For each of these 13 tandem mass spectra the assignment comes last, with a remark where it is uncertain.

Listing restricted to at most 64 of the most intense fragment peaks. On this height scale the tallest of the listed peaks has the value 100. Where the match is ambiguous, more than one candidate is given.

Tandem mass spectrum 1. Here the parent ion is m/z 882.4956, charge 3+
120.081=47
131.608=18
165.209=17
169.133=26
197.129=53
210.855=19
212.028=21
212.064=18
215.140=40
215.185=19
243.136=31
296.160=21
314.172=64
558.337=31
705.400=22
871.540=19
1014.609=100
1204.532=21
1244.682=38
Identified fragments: {"y9": 1014.609, "b3": 314.172, "internal-PV": 197.129, "imm. F": 120.081, "a2": 215.140, "y11": 1244.682, "b2": 243.136, "y5": 558.337, "internal-PV-CO": 169.133, "y6": 705.400, "b3-H2O": 296.160}
Sequence: EIALPAAFSAFLGITEPVIFGVNLR
Confidence: 90%
Not ruled out: none found
Source protein: PTS system sucrose-specific EIIBC component (sacP, P05306)

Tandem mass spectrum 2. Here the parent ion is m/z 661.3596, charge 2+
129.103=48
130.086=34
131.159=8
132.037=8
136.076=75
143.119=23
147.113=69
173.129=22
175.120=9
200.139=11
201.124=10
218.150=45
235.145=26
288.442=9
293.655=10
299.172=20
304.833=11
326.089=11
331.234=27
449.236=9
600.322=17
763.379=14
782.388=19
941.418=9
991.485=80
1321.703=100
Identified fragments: {"b9": 991.485, "imm. Y": 136.076, "y1": 147.113, "y1-H2O": 129.103, "y2": 218.150, "y1-NH3": 130.086, "y3": 331.234, "b7": 763.379, "y2-H2O": 200.139, "y2-NH3": 201.124}
Sequence: SRGAEVYLDLAK
Confidence: 90%
Not ruled out: none found
Source protein: Sporulation initiation inhibitor protein Soj (soj, P37522)

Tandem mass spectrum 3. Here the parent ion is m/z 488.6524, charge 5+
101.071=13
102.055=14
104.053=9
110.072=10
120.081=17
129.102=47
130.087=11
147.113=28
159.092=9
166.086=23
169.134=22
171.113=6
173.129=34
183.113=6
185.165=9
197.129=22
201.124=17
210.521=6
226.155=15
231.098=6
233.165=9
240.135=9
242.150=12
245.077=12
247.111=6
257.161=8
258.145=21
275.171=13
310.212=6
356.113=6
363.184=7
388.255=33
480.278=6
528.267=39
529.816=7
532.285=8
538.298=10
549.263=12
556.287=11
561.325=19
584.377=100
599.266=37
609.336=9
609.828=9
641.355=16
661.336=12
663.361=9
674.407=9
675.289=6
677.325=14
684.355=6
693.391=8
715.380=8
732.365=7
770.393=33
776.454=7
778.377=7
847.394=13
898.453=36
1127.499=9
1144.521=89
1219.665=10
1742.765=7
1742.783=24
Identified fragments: {"y5": 584.377, "b9": 1144.521, "y1-H2O": 129.102, "b4": 528.267, "internal-PKEED": 599.266, "b7": 898.453, "b6": 770.393, "y3": 388.255, "y1": 147.113, "b14": 1742.783, "internal-PV-CO": 169.134, "internal-PV": 197.129, "y2-NH3": 258.145, "b5": 641.355, "internal-PK": 226.155, "imm. E": 102.055, "y2": 275.171, "imm. Q": 101.071, "internal-LQ": 242.150, "internal-ED": 245.077, "y1-NH3": 130.087, "imm. H": 110.072, "b9-NH3": 1127.499, "imm. M": 104.053, "y2-H2O": 257.161, "internal-IPV": 310.212}
Sequence: RYAHLEQMDPKEEDIPVLQK
Confidence: 99%
Not ruled out: none found
Source protein: Uncharacterized protein YpgR (ypgR, P54169)

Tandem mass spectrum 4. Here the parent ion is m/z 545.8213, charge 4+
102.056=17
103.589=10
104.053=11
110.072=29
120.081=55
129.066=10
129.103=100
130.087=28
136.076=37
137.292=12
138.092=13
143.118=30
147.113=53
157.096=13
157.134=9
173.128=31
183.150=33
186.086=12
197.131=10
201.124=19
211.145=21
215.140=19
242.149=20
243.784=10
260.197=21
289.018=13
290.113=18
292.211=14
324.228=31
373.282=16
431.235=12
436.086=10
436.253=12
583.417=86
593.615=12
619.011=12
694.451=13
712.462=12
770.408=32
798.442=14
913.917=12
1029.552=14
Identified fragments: {"y1-H2O": 129.103, "y5": 583.417, "y1": 147.113, "a2": 173.128, "internal-PLL": 324.228, "y1-NH3": 130.087, "y2": 260.197, "b2": 201.124, "imm. E": 102.056, "y3": 373.282, "b7": 798.442, "y5^2+": 292.211, "y6-H2O": 694.451, "y6": 712.462}
Sequence: TVRQEALKVDQSLEPLLLK
Confidence: 90%
Not ruled out: none found
Source protein: Putative cysteine ligase BshC (bshC, P55342)

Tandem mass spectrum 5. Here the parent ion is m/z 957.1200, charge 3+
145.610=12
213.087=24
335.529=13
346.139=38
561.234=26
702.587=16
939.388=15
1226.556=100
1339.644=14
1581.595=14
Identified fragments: {"y10": 1226.556, "b3": 346.139, "internal-PGNYE": 561.234, "internal-PD": 213.087, "y11": 1339.644}
Sequence: [Gln->pyro-Glu]-QYALPGNYEPSDLVIPDVEFSFEEK
Confidence: 60%
Not ruled out: none found

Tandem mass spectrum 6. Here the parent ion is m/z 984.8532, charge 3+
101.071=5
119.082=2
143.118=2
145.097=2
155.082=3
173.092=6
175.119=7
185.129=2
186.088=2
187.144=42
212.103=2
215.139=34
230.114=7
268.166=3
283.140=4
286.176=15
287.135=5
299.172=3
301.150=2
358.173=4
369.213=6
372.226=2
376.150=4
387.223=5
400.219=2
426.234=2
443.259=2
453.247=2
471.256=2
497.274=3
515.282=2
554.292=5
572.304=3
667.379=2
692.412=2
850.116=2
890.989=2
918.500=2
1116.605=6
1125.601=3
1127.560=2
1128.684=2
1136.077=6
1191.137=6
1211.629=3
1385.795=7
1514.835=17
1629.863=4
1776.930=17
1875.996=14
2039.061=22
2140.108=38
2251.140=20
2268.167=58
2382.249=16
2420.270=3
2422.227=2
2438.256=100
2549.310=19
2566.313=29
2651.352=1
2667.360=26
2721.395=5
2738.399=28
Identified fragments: {"y21": 2438.256, "y19": 2268.167, "a2": 187.144, "y18": 2140.108, "b2": 215.139, "y22": 2566.313, "y24": 2738.399, "y23": 2667.360, "y17": 2039.061, "y19-NH3": 2251.140, "y22-NH3": 2549.310, "y13": 1514.835, "y15": 1776.930, "b3": 286.176, "y16": 1875.996, "internal-TQ": 230.114, "y12": 1385.795, "y1": 175.119, "b4-H2O": 369.213, "internal-AT": 173.092, "y20^2+": 1191.137, "y10": 1116.605, "y24-NH3": 2721.395, "b6-H2O": 554.292, "imm. Q": 101.071, "internal-TQG": 287.135, "b4": 387.223, "internal-ATQG": 358.173, "y14": 1629.863, "internal-ATQ-H2O": 283.140, "y21-H2O": 2420.270, "internal-QGI": 299.172, "internal-AT-H2O": 155.082, "b5-H2O": 497.274, "b3-H2O": 268.166, "b6": 572.304, "internal-TQ-H2O": 212.103, "internal-ATQ": 301.150, "internal-AT-CO": 145.097, "internal-QG": 186.088, "b7-H2O": 667.379, "y6": 692.412, "internal-TQGI": 400.219, "b5": 515.282, "internal-LA": 185.129, "y8": 918.500}
Sequence: TLATQGIQTYVFDELRPTPELSFAVR
Confidence: 99%
Not ruled out: none found
Source protein: Phosphoglucomutase (pgcA, P18159)

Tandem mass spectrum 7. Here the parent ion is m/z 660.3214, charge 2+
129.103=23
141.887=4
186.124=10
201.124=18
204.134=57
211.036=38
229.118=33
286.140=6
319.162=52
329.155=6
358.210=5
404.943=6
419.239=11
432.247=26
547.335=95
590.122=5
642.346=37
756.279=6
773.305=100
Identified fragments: {"b7": 773.305, "y4": 547.335, "y1-H2O": 129.103, "b7-NH3": 756.279, "b3": 329.155}
Sequence: RGDAEEDPRFK
Confidence: 60%
Not ruled out: none found

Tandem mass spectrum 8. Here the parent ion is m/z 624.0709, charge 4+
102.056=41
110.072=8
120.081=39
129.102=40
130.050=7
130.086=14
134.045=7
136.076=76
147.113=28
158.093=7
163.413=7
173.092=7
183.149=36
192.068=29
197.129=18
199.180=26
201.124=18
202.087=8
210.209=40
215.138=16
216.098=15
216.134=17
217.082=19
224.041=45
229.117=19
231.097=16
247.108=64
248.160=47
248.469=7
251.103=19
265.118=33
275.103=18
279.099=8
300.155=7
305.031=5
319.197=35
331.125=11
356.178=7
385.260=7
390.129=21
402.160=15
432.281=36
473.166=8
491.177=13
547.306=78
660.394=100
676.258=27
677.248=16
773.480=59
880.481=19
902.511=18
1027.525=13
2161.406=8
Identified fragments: {"y6": 660.394, "y5": 547.306, "imm. Y": 136.076, "y7": 773.480, "y2": 248.160, "a1": 102.056, "y1-H2O": 129.102, "y4": 432.281, "y3": 319.197, "a2": 265.118, "y1": 147.113, "b6-H2O": 676.258, "b3-H2O": 390.129, "internal-DT": 217.082, "internal-YD-CO": 251.103, "internal-LD": 229.117, "internal-IS": 201.124, "b2-H2O": 275.103, "y8": 902.511, "internal-LT-H2O": 197.129, "internal-SK": 216.134, "b6-NH3": 677.248, "internal-TE": 231.097, "internal-LT": 215.138, "internal-TN": 216.098, "internal-DTNA": 402.160, "y1-NH3": 130.086, "b4-H2O": 491.177, "internal-DTN": 331.125, "internal-YD": 279.099, "internal-DLA": 300.155, "internal-AT": 173.092}
Sequence: EYDTNAPISKEELTELLDLATK
Confidence: 90%
Not ruled out: none found
Source protein: Putative NAD(P)H nitroreductase YodC (yodC, P81102)

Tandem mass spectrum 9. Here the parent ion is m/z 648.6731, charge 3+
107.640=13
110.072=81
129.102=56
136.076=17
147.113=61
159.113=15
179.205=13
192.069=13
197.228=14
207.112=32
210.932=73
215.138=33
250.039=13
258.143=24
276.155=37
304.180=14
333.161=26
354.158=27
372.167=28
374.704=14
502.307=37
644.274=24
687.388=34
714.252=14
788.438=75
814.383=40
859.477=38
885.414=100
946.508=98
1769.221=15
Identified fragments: {"b9": 885.414, "y9": 946.508, "imm. H": 110.072, "y7": 788.438, "y1": 147.113, "y1-H2O": 129.102, "b8": 814.383, "y8": 859.477, "y4": 502.307, "y6": 687.388, "internal-TL": 215.138, "a2": 207.112, "b3": 372.167, "b3-H2O": 354.158, "b6": 644.274, "imm. Y": 136.076}
Sequence: AYHGNTLGALSATGQAQRK
Confidence: 99%
Not ruled out: none found
Source protein: Uncharacterized aminotransferase YhxA (yhxA, P33189)

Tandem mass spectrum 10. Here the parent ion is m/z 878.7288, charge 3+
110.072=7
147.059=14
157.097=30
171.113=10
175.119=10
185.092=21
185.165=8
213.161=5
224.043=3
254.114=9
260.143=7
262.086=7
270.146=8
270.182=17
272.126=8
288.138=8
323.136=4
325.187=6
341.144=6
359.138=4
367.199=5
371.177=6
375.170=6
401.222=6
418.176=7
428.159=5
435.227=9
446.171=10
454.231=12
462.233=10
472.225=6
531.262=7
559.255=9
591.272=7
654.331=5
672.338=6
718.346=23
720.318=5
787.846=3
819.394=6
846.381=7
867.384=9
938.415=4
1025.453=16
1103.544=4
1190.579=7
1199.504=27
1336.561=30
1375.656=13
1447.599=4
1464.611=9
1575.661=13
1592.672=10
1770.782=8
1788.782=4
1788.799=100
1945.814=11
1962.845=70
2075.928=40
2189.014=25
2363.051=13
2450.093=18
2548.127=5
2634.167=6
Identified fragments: {"y15": 1788.799, "y16": 1962.845, "y17": 2075.928, "y11": 1336.561, "a2": 157.097, "y10": 1199.504, "y18": 2189.014, "b12^2+": 718.346, "b2": 185.092, "y20": 2450.093, "y9": 1025.453, "y19": 2363.051, "y13-NH3": 1575.661, "y16-NH3": 1945.814, "b4": 446.171, "y13": 1592.672, "y4": 462.233, "y1": 175.119, "b3-H2O": 254.114, "y7": 867.384, "b5": 559.255, "y12": 1464.611, "y15-H2O": 1770.782, "b3": 272.126, "internal-C[+71.0371]L": 288.138, "internal-SC[+71.0371]": 262.086, "imm. H": 110.072, "a4": 418.176, "b7": 846.381, "a5": 531.262, "internal-C[+71.0371]L-CO": 260.143, "y5": 591.272, "b6": 672.338, "internal-SC[+71.0371]L": 375.170, "precursor": 2634.167, "internal-C[+71.0371]PV": 371.177, "internal-C[+71.0371]LL": 401.222, "internal-PSC[+71.0371]L": 472.225, "internal-PVQ": 325.187, "b4-H2O": 428.159, "y6": 720.318, "b6-H2O": 654.331, "internal-PSC[+71.0371]": 359.138, "y8": 938.415, "y12-NH3": 1447.599, "y13-H2O^2+": 787.846}
Sequence: SPSC[+71.0371]LLC[+71.0371]PVQQHC[+71.0371]SAFEEGTER
Confidence: 90%
Not ruled out: none found
Source protein: Adenine DNA glycosylase (mutY, O31584)

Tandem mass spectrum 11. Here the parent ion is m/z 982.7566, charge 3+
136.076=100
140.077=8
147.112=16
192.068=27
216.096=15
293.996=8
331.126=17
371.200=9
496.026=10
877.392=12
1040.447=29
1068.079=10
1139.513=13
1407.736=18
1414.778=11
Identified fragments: {"imm. Y": 136.076, "y9": 1040.447, "b3": 331.126, "y1": 147.112, "b2": 216.096, "y10": 1139.513, "y8": 877.392}
Sequence: SQDFSSSGNNNELTYYVYGDSENDIK
Confidence: 60%
Not ruled out: none found

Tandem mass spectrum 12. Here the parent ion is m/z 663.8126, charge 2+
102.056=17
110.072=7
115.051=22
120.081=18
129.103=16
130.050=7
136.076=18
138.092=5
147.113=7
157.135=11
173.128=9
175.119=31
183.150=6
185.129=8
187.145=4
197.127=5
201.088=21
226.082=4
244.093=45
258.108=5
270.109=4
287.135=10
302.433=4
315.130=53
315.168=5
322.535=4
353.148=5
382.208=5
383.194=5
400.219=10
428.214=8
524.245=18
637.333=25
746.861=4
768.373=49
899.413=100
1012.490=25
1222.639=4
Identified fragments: {"y7": 899.413, "b4": 315.130, "y6": 768.373, "b3": 244.093, "y1": 175.119, "y8": 1012.490, "y5": 637.333, "b2": 115.051, "internal-EA": 201.088, "imm. F": 120.081, "y4": 524.245, "imm. E": 102.056, "internal-AI-CO": 157.135, "a4": 287.135, "a5": 400.219, "internal-AI": 185.129, "b5": 428.214, "internal-GEA": 258.108, "b3-H2O": 226.082}
Sequence: GGEAIMMLSFDR
Confidence: 99%
Not ruled out: none found
Source protein: D-3-phosphoglycerate dehydrogenase (serA, P35136)

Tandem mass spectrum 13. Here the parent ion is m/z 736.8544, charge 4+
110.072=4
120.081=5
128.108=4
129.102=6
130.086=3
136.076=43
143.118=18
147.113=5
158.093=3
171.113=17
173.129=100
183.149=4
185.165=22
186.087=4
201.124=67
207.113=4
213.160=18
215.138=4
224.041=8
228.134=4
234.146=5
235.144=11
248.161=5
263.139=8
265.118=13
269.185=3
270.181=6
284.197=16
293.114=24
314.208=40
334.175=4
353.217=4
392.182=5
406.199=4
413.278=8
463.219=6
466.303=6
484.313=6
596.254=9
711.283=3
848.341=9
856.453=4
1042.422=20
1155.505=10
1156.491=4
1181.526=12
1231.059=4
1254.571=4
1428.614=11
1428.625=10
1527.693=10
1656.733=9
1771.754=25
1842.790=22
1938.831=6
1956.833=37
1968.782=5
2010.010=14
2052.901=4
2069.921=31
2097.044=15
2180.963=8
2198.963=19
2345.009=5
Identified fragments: {"a2": 173.129, "b2": 201.124, "imm. Y": 136.076, "b3": 314.208, "y17": 1956.833, "y18": 2069.921, "y15": 1771.754, "internal-YE": 293.114, "internal-LV-CO": 185.165, "y16": 1842.790, "y9": 1042.422, "y19": 2198.963, "internal-VA-CO": 143.118, "internal-LV": 213.160, "internal-VA": 171.113, "internal-LVA": 284.197, "internal-YE-CO": 265.118, "y20^2+": 1181.526, "y12": 1428.614, "internal-VY-CO": 235.144, "y13": 1527.693, "y10": 1155.505, "y14": 1656.733, "y7": 848.341, "y5": 596.254, "internal-VY": 263.139, "y19-H2O": 2180.963, "b4": 413.278, "b5": 484.313, "y17-H2O": 1938.831, "internal-AVYE": 463.219, "y1-H2O": 129.102, "b5-H2O": 466.303, "internal-VAV": 270.181, "y1": 147.113, "internal-VYE": 392.182, "y2": 234.146, "y20-NH3": 2345.009, "internal-YEL": 406.199, "internal-LN": 228.134, "y11": 1254.571, "internal-AVY": 334.175, "imm. H": 110.072, "y18-NH3": 2052.901, "internal-NA": 186.087, "y21^2+": 1231.059, "y1-NH3": 130.086, "y6": 711.283, "internal-NA-CO": 158.093}
Sequence: SILVAVYELNADEVC[+71.0371]VIGHHDC[+71.0371]GMSK
Confidence: 45%
Not ruled out: SLLVAVYELNADEVC[+71.0371]VIGHHDC[+71.0371]GMSK [45%]

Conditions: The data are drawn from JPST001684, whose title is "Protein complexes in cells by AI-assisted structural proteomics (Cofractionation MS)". Species of origin: Bacillus subtilis subsp. subtilis str. 168. Protease used: trypsin. Instrument = Q Exactive.